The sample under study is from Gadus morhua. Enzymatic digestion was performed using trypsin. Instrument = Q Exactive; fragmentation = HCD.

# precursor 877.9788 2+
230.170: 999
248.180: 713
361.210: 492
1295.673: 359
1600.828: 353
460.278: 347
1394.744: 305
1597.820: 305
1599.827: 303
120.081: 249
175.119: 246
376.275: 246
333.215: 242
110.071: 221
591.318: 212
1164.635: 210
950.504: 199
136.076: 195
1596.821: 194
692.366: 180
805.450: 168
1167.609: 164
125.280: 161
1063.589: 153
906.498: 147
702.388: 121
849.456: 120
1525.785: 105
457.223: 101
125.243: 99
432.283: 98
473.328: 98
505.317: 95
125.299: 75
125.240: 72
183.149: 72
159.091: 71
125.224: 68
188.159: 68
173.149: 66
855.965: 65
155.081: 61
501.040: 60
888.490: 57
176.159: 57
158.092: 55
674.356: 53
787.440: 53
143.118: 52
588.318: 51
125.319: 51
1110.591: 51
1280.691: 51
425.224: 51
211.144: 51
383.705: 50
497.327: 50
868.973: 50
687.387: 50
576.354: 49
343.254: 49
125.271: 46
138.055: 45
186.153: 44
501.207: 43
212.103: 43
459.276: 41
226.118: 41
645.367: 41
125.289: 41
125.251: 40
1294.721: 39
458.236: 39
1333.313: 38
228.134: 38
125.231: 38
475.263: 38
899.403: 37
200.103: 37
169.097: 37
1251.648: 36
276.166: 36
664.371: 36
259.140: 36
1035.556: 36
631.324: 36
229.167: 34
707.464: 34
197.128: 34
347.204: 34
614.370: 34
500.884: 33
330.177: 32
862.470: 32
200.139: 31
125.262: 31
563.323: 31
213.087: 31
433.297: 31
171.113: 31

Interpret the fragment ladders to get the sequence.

The precursor, m/z 877.9788 with charge state 2+, has neutral mass 1753.943 Da.

Here is the y series, read from the C-terminus and starting from water plus a proton (19.018):
y1 175.119: +156.101 = R
y2 276.166: +101.047 = T
y3 347.204: +71.038 = A
y4 475.263: +128.059 = Q
y6 645.367: +170.104 = a gap that could be A + V, or G + L/I
y7 702.388: +57.021 = G
y8 849.456: +147.068 = F
y9 950.504: +101.048 = T
y10 1063.589: +113.085 = L/I
y11 1164.635: +101.046 = T
y12 1295.673: +131.038 = M
y13 1394.744: +99.071 = V
Last y ion to MH+: 360.21 = M with the terminal +229.16

The b ladder begins at 1.007 (a proton) and is read from the N-terminus:
b1 361.210: +360.203 = M with the terminal +229.16
b2 460.278: +99.068 = V
b3 591.318: +131.040 = M
b4 692.366: +101.048 = T
b5 805.450: +113.084 = L/I
b6 906.498: +101.048 = T
b8 1110.591: +204.093 = a gap that could be F + G
b9 1167.609: +57.018 = G
b10 1280.691: +113.082 = L/I

The peptide that matches is [+229.1629]-MVMTLTFGGIQATR, with a calculated mass of 1753.942 Da. The steps do not tell L from I, so the letters chosen there are not shown by the ladders.

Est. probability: 99%
Fragment annotation: immonium F = 120.081; int(GI-CO) = 143.118; y1-NH3 = 158.092; int(GI) = 171.113; y1 = 175.119; int(QA) = 200.103; int(GGI) = 228.134; tag ion = 230.170; y2-NH3 = 259.140; y2 = 276.166; y3-NH3 = 330.177; a1 = 333.215; y3 = 347.204; b1 = 361.210; a2 = 432.283; y4-NH3 = 458.236; b2 = 460.278; y4 = 475.263; a3 = 563.323; b3 = 591.318; y6 = 645.367; a4 = 664.371; b4-H2O = 674.356; b4 = 692.366; y7 = 702.388; b5-H2O = 787.440; b5 = 805.450; y8 = 849.456; p-H2O^2+ = 868.973; b6-H2O = 888.490; b6 = 906.498; y9 = 950.504; b7-H2O = 1035.556; y10 = 1063.589; b8 = 1110.591; y11 = 1164.635; b9 = 1167.609; b10 = 1280.691; y12 = 1295.673; y13 = 1394.744